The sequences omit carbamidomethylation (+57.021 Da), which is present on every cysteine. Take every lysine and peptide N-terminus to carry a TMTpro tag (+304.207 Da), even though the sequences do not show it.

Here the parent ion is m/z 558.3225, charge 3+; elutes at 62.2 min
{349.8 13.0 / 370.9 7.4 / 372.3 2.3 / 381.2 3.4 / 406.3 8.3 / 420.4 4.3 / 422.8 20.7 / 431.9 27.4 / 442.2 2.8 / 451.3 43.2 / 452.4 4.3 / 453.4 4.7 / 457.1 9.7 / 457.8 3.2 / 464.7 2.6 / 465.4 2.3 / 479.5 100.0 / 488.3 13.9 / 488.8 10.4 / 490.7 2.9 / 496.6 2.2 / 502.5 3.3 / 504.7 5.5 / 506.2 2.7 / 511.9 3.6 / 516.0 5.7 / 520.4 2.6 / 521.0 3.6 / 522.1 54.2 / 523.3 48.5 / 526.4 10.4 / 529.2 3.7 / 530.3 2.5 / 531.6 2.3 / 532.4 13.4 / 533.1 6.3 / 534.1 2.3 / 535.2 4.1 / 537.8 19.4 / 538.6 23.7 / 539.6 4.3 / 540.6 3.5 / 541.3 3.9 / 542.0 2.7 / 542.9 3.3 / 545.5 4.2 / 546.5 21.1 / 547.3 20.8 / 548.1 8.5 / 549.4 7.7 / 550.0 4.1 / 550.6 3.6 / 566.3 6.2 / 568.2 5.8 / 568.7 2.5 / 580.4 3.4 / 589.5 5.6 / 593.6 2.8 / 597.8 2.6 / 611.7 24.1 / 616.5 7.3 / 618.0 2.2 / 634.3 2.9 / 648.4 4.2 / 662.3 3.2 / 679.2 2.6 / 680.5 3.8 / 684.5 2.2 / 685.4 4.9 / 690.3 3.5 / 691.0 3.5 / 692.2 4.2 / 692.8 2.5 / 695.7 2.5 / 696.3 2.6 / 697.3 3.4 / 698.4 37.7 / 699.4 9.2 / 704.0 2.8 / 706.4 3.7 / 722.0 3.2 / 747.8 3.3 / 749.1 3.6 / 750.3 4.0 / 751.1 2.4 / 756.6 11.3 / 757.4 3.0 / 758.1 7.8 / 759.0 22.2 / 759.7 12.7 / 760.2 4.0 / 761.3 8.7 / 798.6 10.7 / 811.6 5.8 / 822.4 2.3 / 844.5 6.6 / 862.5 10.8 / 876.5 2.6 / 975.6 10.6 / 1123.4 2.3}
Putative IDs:
#1 QGGTLTLCSK [99%]
Mods: only the fixed ones
Theoretical neutral mass: 1671.9475 Da
Precursor mass error: -1.1 ppm
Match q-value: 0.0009
Protein: human endogenous retrovirus K endopeptidase (gag, Q61213)
Taxon: Mus musculus
Precursor neutral mass: 1671.946 Da
Residues whose order the peaks leave open: Q1-T4, C8-S9
Peaks accounted for: 451.3 y1 +K; 698.4 y3 +CS; 349.8 y3++; 811.6 y4 +L; 406.3 y4++; 457.1 y5++ +T; 648.4 b4; 862.5 b6 +LT; 431.9 b6++; 975.6 b7 +L; 488.3 b7++; 520.4 y2-H2O; 422.8 b6-H2O++; 479.5 b7-H2O++; 452.4 y1 isotope; 699.4 y3 isotope

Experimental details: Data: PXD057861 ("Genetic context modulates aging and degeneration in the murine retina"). The sample was obtained from Mus musculus. Sample details: material: retina; mixed conditions: nine mouse strains at 4, 12 and 18 months, both sexes, plus pooled carrier channel. Proteins were proteolysed with trypsin. Instrument: Orbitrap Eclipse, CID. Low-resolution MS/MS; allow 0.5 m/z on fragment masses.